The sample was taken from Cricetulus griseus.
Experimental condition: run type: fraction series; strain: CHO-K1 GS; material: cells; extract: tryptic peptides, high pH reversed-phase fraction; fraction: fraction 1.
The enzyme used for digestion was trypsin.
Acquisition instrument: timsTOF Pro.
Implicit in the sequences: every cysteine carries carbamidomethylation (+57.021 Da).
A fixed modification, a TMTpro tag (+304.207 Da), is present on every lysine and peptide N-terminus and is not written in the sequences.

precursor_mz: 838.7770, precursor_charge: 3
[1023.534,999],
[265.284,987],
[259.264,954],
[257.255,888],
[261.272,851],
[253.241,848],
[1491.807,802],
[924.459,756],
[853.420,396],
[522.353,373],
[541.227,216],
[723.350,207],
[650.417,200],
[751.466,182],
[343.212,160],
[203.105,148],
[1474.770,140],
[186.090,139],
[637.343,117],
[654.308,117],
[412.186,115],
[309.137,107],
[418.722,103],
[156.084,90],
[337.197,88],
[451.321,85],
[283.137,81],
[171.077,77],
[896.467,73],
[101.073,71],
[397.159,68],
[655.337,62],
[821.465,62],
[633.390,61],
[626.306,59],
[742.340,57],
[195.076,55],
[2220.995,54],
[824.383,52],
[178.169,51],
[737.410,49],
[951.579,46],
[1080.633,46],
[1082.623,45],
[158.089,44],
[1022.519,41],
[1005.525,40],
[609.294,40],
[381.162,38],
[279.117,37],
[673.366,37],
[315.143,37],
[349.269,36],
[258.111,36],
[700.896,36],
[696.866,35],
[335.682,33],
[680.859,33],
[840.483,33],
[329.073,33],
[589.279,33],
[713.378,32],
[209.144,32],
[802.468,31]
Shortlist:
1. GTSSSEAVPGQEELSTQAK - confident
PTMs: only the fixed ones
Chemical formula: C93[13C]14H178N24[15N]4O40
Error: -0.6 ppm
Bond coverage: 10 of 18
Precursor neutral mass: 2513.309 Da
Fragment matches: [(412.186, "internal PGQE"), (451.321, "y1"), (522.353, "y2"), (541.227, "internal PGQEE"), (633.390, "y3-NH3"), (637.343, "b4"), (650.417, "y3"), (654.308, "internal PGQEEL"), (737.410, "y11-H2O 2+"), (751.466, "y4"), (821.465, "y5-NH3"), (853.420, "b6"), (896.467, "a7"), (924.459, "b7"), (951.579, "y6"), (1005.525, "b8-H2O"), (1023.534, "b8"), (1080.633, "y7"), (1474.770, "y11-NH3"), (1491.807, "y11")]